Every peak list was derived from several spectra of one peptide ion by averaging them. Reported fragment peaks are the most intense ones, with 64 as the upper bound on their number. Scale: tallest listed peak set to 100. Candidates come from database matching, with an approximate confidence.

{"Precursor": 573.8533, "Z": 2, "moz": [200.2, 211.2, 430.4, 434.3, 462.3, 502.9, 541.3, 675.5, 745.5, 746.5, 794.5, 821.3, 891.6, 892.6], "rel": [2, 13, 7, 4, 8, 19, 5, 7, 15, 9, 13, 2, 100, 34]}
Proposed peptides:
1. AALPLNHLVAK [high, 90%]
Chemical formula: C53H91N15O13
Calculated monoisotopic mass: 1145.6921 Da
Explained intensity: 74%
From protein: Tryptophan synthase alpha chain (trpA, P0A877)
Stretches of unproven order: L5-H7, L8-K11
Matched peaks: 891.6 -> y8, 892.6 -> y8 M+1, 502.9 -> y9 2+, 794.5 -> y7, 430.4 -> y4, 200.2 -> y2-H2O

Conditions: The sample was sourced from Escherichia coli. Method used for fragmentation: HCD. Fragment tolerance: 0.5 m/z.